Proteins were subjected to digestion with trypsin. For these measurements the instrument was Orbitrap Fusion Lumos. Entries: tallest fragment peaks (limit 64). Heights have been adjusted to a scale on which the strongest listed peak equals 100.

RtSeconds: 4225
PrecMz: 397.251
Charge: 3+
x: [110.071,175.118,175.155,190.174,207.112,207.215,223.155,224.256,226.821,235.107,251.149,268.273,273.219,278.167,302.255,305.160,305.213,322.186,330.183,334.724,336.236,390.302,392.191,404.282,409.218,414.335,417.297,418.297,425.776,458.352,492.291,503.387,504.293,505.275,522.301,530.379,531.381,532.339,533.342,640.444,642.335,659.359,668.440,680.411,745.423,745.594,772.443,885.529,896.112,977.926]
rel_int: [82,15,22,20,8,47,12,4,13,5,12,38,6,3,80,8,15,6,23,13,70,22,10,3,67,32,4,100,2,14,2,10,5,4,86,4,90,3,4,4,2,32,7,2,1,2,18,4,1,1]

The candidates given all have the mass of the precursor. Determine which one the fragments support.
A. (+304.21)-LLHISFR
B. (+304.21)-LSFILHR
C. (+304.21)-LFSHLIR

Answer: A, (+304.21)-LLHISFR. b and y ions matched in the spectrum: 11 for A, 3 for B and 3 for C.

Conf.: 0.99
Peak annotations: imm H (110.071) | y(1) (175.118) | int(SF-CO) (207.112) | int(LH-CO) (223.155) | int(SF) (235.107) | int(LH) (251.149) | y(2)-NH3 (305.160) | tag ion (305.213) | y(2) (322.186) | y(5)++ (330.183) | b(3)++ (334.724) | a(1) (390.302) | y(3)-NH3 (392.191) | y(3) (409.218) | b(1) (418.297) | b(5)-H2O++ (425.776) | a(2) (503.387) | y(4)-H2O (504.293) | y(4)-NH3 (505.275) | y(4) (522.301) | b(2) (531.381) | a(3) (640.444) | y(5)-NH3 (642.335) | y(5) (659.359) | b(3) (668.440) | y(6) (772.443)